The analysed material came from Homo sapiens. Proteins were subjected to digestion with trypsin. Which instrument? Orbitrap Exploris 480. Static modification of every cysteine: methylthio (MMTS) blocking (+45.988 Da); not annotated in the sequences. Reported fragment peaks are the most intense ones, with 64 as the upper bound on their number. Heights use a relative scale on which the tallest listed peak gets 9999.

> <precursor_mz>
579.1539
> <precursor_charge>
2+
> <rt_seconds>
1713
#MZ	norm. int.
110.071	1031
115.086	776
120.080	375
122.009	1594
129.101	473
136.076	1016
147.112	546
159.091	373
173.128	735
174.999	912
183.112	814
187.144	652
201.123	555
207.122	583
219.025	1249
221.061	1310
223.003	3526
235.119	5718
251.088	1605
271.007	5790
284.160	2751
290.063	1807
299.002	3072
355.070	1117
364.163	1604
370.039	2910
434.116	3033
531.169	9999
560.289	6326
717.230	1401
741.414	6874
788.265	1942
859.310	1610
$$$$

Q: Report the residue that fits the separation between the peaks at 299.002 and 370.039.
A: Delta = 71.037; match: alanine (A) (residue mass 71.037).

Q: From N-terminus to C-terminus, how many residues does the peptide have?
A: The peptide is 10 residues long.

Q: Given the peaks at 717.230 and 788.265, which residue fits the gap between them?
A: The observed gap, 71.035, agrees with the residue mass of alanine (A), 71.037.

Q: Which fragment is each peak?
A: 434.116 y(3) +HEC, 531.169 y(4) +P, 717.230 y(6) +AD, 788.265 y(7) +A, 859.310 y(8) +A, 299.002 b(2) +CC, 370.039 b(3) +A, 122.009 a(1), 271.007 a(2), 207.122 internal-PH-CO, 235.119 internal-PH, 364.163 internal-PHE, 110.071 H immonium

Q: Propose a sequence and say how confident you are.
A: CCAAADPHEC
Confidence: very strong
Alternatives: n/a

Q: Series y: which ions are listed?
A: y3, y4, y6, y7 and y8.

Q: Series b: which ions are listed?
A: b2 and b3.

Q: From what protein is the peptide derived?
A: Albumin (ALB, P02768), residues 384 to 393.